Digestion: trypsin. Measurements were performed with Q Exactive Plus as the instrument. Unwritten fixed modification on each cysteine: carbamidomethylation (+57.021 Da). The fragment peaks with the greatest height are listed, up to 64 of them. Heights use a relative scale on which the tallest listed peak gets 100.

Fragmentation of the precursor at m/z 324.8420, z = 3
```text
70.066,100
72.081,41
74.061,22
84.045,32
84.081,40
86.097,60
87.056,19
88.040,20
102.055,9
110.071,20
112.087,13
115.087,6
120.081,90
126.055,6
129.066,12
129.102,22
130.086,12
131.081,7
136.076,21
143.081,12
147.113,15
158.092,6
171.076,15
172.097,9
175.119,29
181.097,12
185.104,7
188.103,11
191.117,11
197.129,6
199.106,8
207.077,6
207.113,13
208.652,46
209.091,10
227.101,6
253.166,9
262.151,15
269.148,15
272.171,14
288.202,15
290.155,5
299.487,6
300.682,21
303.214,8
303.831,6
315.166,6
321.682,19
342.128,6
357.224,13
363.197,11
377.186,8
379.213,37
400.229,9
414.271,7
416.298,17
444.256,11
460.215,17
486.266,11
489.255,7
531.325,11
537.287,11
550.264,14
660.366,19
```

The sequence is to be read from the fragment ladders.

Precursor: m/z 324.8420; charge: 3+; neutral mass: 971.504 Da.

Reading the y ions from the C-terminus, with water plus a proton (19.018) as the start:
y1 147.113: +128.095 = K
y2 303.214: +156.101 = R
y3 416.298: +113.084 = L/I
y4 531.325: +115.027 = D
y5 660.366: +129.041 = E
Taking the last y ion from MH+ leaves 312.15 = an unread stretch

Result: [312.15]EDLRK, incomplete where a mass is shown. Any L could be I.

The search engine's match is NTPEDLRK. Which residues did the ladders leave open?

The gap of 312.15 is NTP, calculated 312.143.
The peptide's calculated mass is 971.504 Da.

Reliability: firm, 99%
Peak identities:
- 147.113: y1
- 74.061: y1 2+
- 303.214: y2
- 416.298: y3
- 208.652: y3 2+
- 531.325: y4
- 660.366: y5
- 379.213: y6 2+
- 129.102: y1-H2O
- 130.086: y1-NH3
- 321.682: y5-H2O 2+
- 87.056: a1
- 188.103: a2
- 342.128: int PED
- 70.066: immonium P
- 84.045: immonium E-H2O
- 84.081: immonium K-NH3
- 86.097: immonium L/I
- 88.040: immonium D
- 102.055: immonium E
- 112.087: immonium R-NH3